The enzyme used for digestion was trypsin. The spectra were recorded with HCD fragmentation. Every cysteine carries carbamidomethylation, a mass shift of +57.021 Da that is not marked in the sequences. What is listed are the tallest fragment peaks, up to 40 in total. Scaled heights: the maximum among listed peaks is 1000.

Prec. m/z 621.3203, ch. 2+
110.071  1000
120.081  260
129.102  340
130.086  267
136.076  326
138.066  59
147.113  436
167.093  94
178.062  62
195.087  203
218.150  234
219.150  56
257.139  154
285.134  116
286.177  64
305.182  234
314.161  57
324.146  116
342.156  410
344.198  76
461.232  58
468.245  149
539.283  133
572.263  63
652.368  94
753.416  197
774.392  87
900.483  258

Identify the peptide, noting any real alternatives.
FGHFTLAYSAK
How sure: high, 99%

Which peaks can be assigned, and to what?
147.113 [y1], 218.150 [y2], 305.182 [y3], 468.245 [y4], 539.283 [y5], 652.368 [y6], 753.416 [y7], 900.483 [y8], 342.156 [b3], 774.392 [b7], 129.102 [y1-H2O], 130.086 [y1-NH3], 324.146 [b3-H2O], 572.263 [b5-H2O], 314.161 [a3], 167.093 [internal GH-CO], 195.087 [internal GH], 257.139 [internal HF-CO], 285.134 [internal HF], 286.177 [internal TLA], 110.071 [H immonium], 120.081 [F immonium], 136.076 [Y immonium]

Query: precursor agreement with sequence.
The calculated m/z equals 621.3193; accordingly, the error equals +1.6 ppm.

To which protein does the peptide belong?
Ecto-ADP-ribosyltransferase 3 (ART3, Q13508), residues 180 to 190.

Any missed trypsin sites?
No site was missed.

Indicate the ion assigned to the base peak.
Peak at m/z 110.071, assigned H immonium: the immonium ion of histidine.